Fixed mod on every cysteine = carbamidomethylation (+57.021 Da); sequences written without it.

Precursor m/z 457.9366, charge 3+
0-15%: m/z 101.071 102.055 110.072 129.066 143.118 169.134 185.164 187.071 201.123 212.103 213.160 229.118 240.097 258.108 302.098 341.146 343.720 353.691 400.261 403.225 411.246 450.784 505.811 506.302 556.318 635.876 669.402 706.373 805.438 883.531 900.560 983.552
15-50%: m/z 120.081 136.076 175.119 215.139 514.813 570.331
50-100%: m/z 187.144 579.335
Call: TLEQTILELRR
Confidence: almost certain
Modified residues: none
Elemental formula: C59H106N18O19
Precursor error: -0.1 ppm
Matched intensity: 72%
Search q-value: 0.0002
Annotation: a2 = 187.144, y9²⁺ = 579.335, y8²⁺ = 514.813, b2 = 215.139, y1 = 175.119, y9-H2O²⁺ = 570.331, y8-NH3²⁺ = 506.302, y7²⁺ = 450.784, y10²⁺ = 635.876, immonium Q = 101.071, y5-NH3 = 669.402, y4-NH3 = 556.318, int(EQ-H2O) = 240.097, y8-H2O²⁺ = 505.811, y7-NH3 = 883.531, y5²⁺ = 343.720, immonium E = 102.055, int(EQ) = 258.108, y6²⁺ = 400.261, y7 = 900.560

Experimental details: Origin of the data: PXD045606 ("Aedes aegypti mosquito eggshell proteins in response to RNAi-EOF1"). organism=Aedes aegypti aegypti. Experimental condition: material: eggshell from mature ovarian follicles; extract: 6 M guanidine hydrochloride extraction, gel band; time: 4 days after blood meal. Peptides were generated by digestion with trypsin. Instrument = Q Exactive Plus.